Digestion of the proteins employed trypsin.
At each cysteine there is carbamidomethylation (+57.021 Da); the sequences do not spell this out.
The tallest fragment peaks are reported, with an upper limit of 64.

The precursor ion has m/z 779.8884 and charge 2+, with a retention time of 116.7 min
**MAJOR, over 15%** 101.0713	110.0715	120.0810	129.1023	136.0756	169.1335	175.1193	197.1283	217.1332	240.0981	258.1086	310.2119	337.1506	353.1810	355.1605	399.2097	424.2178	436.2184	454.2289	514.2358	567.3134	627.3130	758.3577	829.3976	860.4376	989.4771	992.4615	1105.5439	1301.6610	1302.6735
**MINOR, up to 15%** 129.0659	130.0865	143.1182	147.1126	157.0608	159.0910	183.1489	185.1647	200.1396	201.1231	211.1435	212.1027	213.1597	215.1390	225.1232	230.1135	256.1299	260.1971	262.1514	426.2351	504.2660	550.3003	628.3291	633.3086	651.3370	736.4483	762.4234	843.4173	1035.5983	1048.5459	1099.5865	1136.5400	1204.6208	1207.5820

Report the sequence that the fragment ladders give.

The precursor, m/z 779.8884 with charge state 2+, has neutral mass 1557.762 Da.

y ions read from the C-terminal end; the starting point is water plus a proton (19.018):
y1 175.1193: +156.1015 = R
y2 262.1514: +87.0321 = S
y3 399.2097: +137.0583 = H
y4 514.2358: +115.0261 = D
y6 758.3577: +244.1219 = tentatively F + P, or L/I + M, order unknown
y7 829.3976: +71.0399 = A
y8 992.4615: +163.0639 = Y
y9 1105.5439: +113.0824 = L/I
y10 1204.6208: +99.0769 = V
y11 1301.6610: +97.0402 = P
Mass difference, last y ion to MH+: 257.11 = tentatively A + W, or E + Q, order unknown

Beginning at a proton (1.007), read the b ions from the N-terminus:
b1 157.0608: +156.0535 = Q with the terminal +27.99
b2 258.1086: +101.0478 = T
b3 355.1605: +97.0519 = P
b4 454.2289: +99.0684 = V
b5 567.3134: +113.0845 = L/I

Putting the steps together: (fo)-QTPVLYA<gap 244.1219>DHSR. This is not a full sequence. L stands for leucine or isoleucine, which have the same mass.

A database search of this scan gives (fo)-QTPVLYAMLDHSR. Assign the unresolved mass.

ML accounts for the 244.1219 gap (calc. 244.125).
Total: 1557.761 Da calculated, 1557.762 Da from the precursor.

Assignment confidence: very likely, 90%
Fragment annotation:
y(1)	175.1193
y(2)	262.1514
y(3)	399.2097
y(4)	514.2358
y(6)	758.3577
y(7)	829.3976
y(8)	992.4615
y(9)	1105.5439
y(10)	1204.6208
y(11)	1301.6610
y(11)++	651.3370
b(1)	157.0608
b(2)	258.1086
b(3)	355.1605
b(4)	454.2289
b(5)	567.3134
b(2)-H2O	240.0981
b(3)-H2O	337.1506
b(4)-H2O	436.2184
a(1)	129.0659
a(2)	230.1135
a(4)	426.2351
int PV-CO	169.1335
int VL-CO	185.1647
int PV	197.1283
int VL	213.1597
int PVL	310.2119
imm Q	101.0713
imm H	110.0715
imm Y	136.0756
y(11) isotope	1302.6735